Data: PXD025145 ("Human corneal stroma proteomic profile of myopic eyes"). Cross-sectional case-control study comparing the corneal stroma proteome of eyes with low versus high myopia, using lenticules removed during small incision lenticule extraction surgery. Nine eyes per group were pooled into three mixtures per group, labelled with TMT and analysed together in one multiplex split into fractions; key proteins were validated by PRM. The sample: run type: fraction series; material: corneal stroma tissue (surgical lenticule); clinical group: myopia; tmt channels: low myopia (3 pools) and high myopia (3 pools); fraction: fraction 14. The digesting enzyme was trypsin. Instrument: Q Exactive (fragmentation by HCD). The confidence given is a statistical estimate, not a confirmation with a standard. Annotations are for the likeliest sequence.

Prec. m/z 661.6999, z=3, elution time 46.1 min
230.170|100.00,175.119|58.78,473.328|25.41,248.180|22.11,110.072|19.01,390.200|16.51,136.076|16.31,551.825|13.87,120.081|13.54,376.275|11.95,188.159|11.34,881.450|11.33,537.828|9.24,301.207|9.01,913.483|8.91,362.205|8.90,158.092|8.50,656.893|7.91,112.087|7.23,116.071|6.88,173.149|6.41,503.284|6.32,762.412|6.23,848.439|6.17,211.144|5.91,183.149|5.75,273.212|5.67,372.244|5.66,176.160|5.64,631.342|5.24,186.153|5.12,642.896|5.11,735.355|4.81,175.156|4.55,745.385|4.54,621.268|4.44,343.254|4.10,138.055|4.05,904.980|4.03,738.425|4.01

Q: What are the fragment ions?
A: imm(R-NH3) = 112.087, imm(F) = 120.081, imm(Y) = 136.076, y1-NH3 = 158.092, y1 = 175.119, cleaved tag = 230.170, a1 = 362.205, b1 = 390.200, b2 = 503.284, b5(2+) = 551.825, b3 = 631.342, b7(2+) = 656.893, b8(2+) = 738.425, b4 = 745.385, y7 = 881.450

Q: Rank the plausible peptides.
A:
1) (tmt)-C(cam)IQNK(tmt)PLYFADR - confident

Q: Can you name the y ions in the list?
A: y1 and y7.

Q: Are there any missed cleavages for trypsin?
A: Missed sites: 0.